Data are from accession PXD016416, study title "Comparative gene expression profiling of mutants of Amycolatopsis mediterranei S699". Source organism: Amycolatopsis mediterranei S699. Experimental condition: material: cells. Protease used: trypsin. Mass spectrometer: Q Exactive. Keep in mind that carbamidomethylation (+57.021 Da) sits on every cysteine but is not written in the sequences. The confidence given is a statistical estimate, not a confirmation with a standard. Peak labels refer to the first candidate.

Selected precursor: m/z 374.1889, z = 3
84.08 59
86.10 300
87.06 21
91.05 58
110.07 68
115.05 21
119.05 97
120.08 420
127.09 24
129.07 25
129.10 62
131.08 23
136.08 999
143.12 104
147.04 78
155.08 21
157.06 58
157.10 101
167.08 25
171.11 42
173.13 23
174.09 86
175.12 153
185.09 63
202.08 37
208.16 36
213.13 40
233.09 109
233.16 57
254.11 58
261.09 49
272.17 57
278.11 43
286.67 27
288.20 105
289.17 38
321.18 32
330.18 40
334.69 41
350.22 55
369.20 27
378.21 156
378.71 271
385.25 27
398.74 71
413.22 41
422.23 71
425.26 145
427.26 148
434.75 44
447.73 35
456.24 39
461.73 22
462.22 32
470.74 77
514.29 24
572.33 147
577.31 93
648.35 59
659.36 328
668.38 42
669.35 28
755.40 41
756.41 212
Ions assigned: 136.08 is Imm-Y, 120.08 is Imm-F, 659.36 is y5, 86.10 is Imm-L/I, 378.71 is y6^2, 756.41 is y6, 175.12 is y1, 572.33 is y4, 425.26 is y3, 288.20 is y2, 157.10 is SP-28 internal, 174.09 is NS-28 internal, 470.74 is y8-17^2, 422.23 is y7^2, 110.07 is Imm-H, 185.09 is SP internal, 261.09 is b2-17, 278.11 is b2, 413.22 is y7-18^2, 330.18 is y5^2, 213.13 is y3^2, 202.08 is NS internal, 321.18 is y5-18^2, 286.67 is y4^2, 167.08 is SP-18 internal, 87.06 is Imm-N
Best candidate: YNSPSFHLR 99%
Elemental formula: C51H73N15O14
Monoisotopic mass: 1119.5461 Da
Mass error: -1.1 ppm
Matched intensity: 66%
From protein: Thioredoxin reductase (RAM_07470, A0A9R0U6U9)
Location: 151-159
Taxon: Amycolatopsis mediterranei
Measured neutral mass: 1119.545 Da
Order not fixed by the main ion series: Y1-N2